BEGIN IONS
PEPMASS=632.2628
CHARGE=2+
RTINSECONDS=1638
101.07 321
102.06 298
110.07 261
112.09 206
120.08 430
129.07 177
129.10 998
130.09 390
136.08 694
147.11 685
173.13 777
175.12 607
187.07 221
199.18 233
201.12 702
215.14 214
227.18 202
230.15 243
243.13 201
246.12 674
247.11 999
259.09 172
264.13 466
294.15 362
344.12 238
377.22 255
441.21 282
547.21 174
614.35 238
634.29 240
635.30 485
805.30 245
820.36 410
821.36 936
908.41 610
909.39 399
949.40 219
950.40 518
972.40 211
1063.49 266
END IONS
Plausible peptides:
1. QYSGEEEFM(ox)K	90%
Modified residues: oxidation on M9 | Chemical formula: C54H78N12O21S | Precursor mass error: -1.2 ppm | Share of listed intensity explained: 43% | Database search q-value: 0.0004 | Protein: Unconventional myosin-Vc (MYO5C, Q9NQX4) | Measured neutral mass: 1262.511 Da
Fragment ions: 129.10: y1-18 | 821.36: y7-64 | 136.08: imm(Y) | 147.11: y1 | 264.13: a2 | 120.08: imm(F) | 130.09: y1-17 | 294.15: y2 | 101.07: a1 | 102.06: imm(E) | 441.21: y3 | 377.22: y3-64 | 805.30: b7-18 | 230.15: y2-64 | 972.40: y8 | 547.21: b5-18

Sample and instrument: organism=Homo sapiens. Enzyme used for proteolysis: trypsin. Spectra were acquired by HCD fragmentation; the instrument was Q Exactive HF.